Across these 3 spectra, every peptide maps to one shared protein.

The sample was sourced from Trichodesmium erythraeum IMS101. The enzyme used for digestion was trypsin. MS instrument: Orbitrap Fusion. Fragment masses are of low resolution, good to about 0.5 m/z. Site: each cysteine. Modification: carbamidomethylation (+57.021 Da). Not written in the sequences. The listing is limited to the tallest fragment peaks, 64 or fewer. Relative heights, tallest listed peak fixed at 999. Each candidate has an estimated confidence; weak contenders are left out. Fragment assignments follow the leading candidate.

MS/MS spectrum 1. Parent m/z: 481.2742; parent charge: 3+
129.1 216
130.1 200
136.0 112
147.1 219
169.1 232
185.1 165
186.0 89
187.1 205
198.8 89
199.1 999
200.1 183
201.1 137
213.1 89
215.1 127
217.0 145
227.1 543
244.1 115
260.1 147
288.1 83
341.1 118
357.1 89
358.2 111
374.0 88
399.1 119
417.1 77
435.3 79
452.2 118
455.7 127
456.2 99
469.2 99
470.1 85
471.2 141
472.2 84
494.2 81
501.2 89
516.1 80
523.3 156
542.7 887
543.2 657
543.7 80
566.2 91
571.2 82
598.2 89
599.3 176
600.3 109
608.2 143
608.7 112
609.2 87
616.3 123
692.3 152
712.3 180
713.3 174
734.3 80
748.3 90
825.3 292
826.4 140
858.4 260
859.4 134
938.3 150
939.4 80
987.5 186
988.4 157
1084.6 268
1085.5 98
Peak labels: y1 +K (147.1), y2 +I (260.1), y3^2 +L (187.1), y4 +Q (501.2), y5 +D (616.3), y7 +NK (858.4), y8 +E (987.5), y8^2 (494.2), y9 +P (1084.6), y9^2 (542.7), y10^2 +M (608.2), b2 +LL (227.1), b3 +M (358.2), b8^2 (471.2), y1-H2O (129.1), a2 (199.1), y5-NH3 or y10-H2O^2 (599.3), y7 13C (859.4), y9 13C (1085.5)
Peptide: LLMPENKDQLIK
Conf.: almost certain

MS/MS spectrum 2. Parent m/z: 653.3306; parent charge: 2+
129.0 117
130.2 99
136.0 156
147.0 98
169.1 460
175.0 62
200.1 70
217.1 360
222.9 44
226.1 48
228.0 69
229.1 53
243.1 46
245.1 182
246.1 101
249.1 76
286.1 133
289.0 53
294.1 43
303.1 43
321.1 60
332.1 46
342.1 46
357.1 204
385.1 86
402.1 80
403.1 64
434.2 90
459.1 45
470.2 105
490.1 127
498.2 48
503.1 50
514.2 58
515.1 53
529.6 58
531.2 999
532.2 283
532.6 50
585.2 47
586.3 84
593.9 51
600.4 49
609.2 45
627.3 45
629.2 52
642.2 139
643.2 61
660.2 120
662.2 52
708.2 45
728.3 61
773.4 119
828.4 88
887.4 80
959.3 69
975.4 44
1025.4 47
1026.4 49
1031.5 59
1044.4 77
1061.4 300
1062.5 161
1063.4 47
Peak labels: y1 +K (147.0), y2 +V (246.1), y4 +GM (434.2), y5 +P (531.2), y6 +E (660.2), y7 +L (773.4), y8 +N (887.4), y10 +SS (1061.4), b2 +LM (245.1), b3 +S (332.1), y1-H2O (129.0), y5-NH3 (514.2), y6-H2O (642.2), y10-NH3 (1044.4), b4-NH3 (402.1), b6-NH3 (629.2), a2 (217.1), y5 13C (532.2), y10 13C (1062.5)
Peptide: LMSSNLEPGMVK
Conf.: almost certain

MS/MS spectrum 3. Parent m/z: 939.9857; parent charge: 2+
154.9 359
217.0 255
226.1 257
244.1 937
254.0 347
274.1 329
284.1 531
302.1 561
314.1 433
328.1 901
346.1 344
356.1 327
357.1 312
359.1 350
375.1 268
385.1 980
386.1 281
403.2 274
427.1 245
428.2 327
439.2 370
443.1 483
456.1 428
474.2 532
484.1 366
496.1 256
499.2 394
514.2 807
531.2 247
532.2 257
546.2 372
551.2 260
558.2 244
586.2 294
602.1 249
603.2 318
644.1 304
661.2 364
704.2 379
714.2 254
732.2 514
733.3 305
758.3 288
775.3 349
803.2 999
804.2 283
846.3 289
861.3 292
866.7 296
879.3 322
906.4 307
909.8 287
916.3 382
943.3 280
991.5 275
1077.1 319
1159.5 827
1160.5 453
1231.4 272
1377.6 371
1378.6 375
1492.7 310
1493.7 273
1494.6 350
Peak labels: y2 +PK (244.1), y4 +AL (428.2), y5 +A (499.2), y8 +EAF (846.3), y10^2 +TD (532.2), y11 +P (1159.5), y13 +FA (1377.6), b2 +GP (154.9), b3 +F (302.1), b4 +T (403.2), y2-H2O (226.1), b3-H2O (284.1), b4-H2O (385.1), b5-H2O (484.1), a3 (274.1), a4 (375.1), a5 (474.2), b4-H2O 13C (386.1), y11 13C (1160.5), y13 13C (1378.6)
Peptide: GPFTVFAPTDEAFAALPK
Conf.: almost certain

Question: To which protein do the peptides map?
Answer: Beta-Ig-H3/fasciclin (Tery_3373, Q10Z49).

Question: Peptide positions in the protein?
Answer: GPFTVFAPTDEAFAALPK (91-108), LLMPENKDQLIK (114-125), LMSSNLEPGMVK (136-147).

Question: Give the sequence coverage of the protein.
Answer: The protein has 194 residues and they cover 42 of them (22%).